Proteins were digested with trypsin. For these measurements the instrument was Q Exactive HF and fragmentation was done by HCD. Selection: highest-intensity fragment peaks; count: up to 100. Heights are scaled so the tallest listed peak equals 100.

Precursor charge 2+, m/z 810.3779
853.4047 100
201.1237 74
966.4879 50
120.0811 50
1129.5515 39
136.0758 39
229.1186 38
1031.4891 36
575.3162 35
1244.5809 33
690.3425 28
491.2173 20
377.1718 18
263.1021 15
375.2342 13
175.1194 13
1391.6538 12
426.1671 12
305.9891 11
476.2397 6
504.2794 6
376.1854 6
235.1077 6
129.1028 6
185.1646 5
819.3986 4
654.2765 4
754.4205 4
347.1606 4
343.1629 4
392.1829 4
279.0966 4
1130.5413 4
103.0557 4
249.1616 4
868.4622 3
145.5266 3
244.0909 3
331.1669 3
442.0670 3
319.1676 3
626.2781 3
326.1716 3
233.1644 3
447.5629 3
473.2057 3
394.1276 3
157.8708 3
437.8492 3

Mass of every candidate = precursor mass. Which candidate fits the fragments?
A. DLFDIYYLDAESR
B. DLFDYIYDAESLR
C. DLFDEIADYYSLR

Option B, DLFDYIYDAESLR.

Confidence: 0.90
Peak assignments: 120.0811: immonium F, 136.0758: immonium Y, 175.1194: y1, 201.1237: a2, 229.1186: b2, 235.1077: internal FD-28, 263.1021: internal FD, 279.0966: internal DY, 375.2342: y3, 376.1854: b3, 392.1829: internal DYI, 426.1671: internal FDY, 473.2057: b4-18, 491.2173: b4, 504.2794: y4, 575.3162: y5, 626.2781: a5, 654.2765: b5, 690.3425: y6, 853.4047: y7, 966.4879: y8, 1129.5515: y9, 1244.5809: y10, 1391.6538: y11